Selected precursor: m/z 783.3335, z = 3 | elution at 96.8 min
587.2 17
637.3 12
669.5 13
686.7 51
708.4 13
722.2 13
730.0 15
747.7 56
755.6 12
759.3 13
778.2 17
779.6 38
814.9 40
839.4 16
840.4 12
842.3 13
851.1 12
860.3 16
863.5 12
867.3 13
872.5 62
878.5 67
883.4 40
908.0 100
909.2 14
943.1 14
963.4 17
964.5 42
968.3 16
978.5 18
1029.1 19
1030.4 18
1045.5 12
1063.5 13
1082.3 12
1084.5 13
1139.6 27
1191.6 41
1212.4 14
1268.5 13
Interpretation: NSESTLFDSVEGDGAMM(ox)EEGVK [0.80] / NSESTLFDSVEGDGAM(ox)MEEGVK [0.10]
Positional isomers that this scan does not fully resolve.
Protein match: Transcription termination factor 1 (TTF1, Q15361) | Location: 413-434 | Protein's organism: Homo sapiens | Observed mass: 2346.979 Da
Fragment assignments (top candidate): b9-NH3 = 964.5, b7 = 779.6, y11 = 1139.6, y7 = 839.4, y6 = 708.4, y12 = 1268.5, b10-NH3 = 1063.5, y10 = 1082.3, b15 2+ = 755.6

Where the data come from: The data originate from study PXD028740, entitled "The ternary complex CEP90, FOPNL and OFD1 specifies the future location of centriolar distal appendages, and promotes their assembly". Sampled organism(s): Homo sapiens. Conditions of this sample: strain: HEK293 Flp-In T-REx; material: centrosome-nucleus complexes; extract: streptavidin pull-down (BioID). Cleavage enzyme: trypsin. Measured on Orbitrap Fusion (CID). Fragment tolerance: 0.5 m/z.